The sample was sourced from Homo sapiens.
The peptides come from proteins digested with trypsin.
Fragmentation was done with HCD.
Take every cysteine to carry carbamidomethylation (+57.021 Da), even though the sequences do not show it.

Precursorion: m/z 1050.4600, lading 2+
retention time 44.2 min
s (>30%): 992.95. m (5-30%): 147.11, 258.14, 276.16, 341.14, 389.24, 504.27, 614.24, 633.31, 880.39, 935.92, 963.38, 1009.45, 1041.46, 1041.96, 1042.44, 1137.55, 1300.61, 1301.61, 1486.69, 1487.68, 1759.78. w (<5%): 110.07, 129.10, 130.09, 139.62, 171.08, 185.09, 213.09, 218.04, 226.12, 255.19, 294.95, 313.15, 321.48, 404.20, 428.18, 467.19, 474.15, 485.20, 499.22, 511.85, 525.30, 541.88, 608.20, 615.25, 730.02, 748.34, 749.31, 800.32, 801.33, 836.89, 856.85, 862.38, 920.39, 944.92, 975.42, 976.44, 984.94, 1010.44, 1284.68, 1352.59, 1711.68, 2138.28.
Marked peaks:
* 147.11 = y1
* 276.16 = y2
* 389.24 = y3
* 504.27 = y4
* 633.31 = y5
* 748.34 = y6
* 862.38 = y7
* 1009.45 = y8
* 1137.55 = y9
* 1300.61 = y10
* 1486.69 = y11
* 836.89 = y13++
* 1759.78 = y14
* 880.39 = y14++
* 992.95 = y16++
* 213.09 = b2
* 341.14 = b3
* 428.18 = b4
* 485.20 = b5
* 614.24 = b6
* 800.32 = b7
* 963.38 = b8
* 1352.59 = b11
* 1711.68 = b14
* 129.10 = y1-H2O
* 130.09 = y1-NH3
* 258.14 = y2-H2O
* 935.92 = y15-NH3++
* 467.19 = b5-H2O
* 185.09 = a2
* 313.15 = a3
* 1041.46 = p-H2O++
* 1041.96 = p-NH3++
* 226.12 = internal PQ
* 474.15 = internal NDED
* 499.22 = internal PQSGE
* 1301.61 = y10 isotope
* 1487.68 = y11 isotope
Peptide candidates:
  DPQSGEWYKFNDEDIEK (0.99)
Mods: none | Matched intensity: 82% | Protein's organism: Homo sapiens | Order taken from the database: none